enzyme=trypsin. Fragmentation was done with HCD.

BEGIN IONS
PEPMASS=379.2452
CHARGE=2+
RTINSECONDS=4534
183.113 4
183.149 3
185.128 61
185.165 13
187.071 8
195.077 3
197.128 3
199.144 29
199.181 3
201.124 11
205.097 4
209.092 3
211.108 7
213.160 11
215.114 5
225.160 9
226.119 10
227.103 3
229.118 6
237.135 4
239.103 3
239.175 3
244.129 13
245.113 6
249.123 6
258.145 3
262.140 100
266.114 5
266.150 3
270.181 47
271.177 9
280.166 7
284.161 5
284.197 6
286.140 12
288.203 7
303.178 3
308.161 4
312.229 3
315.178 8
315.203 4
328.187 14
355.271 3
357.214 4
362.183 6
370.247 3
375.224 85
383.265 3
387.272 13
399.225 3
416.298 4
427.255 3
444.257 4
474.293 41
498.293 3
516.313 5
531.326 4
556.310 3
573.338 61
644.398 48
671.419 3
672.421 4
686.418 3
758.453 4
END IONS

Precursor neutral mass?
756.476 Da. Working: subtract the proton mass 1.00728 from the m/z, then multiply by 2.

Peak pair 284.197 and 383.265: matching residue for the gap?
The separation is 99.068, consistent with valine (V) at residue mass 99.068.

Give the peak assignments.
  262.14 y2 +DK
  375.22 y3 +L
  474.29 y4 +V
  644.40 y6 +AV
  185.13 b2 +IA
  284.20 b3 +V
  383.27 b4 +V
  244.13 y2-H2O
  245.11 y2-NH3
  357.21 y3-H2O
  355.27 a4
  185.17 internal VL-CO
  199.14 internal VV
  201.12 internal LD-CO
  213.16 internal VL
  229.12 internal LD
  270.18 internal AVV
  312.23 internal VVL
  328.19 internal VLD
  427.26 internal VVLD

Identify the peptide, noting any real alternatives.
IAVVLDK (very strong, 99%)
Likely also present: ALGEVLR (2+, m/z 379.23): y2 288.20, y3 387.27, y4 516.31, y5 573.34, y6 686.42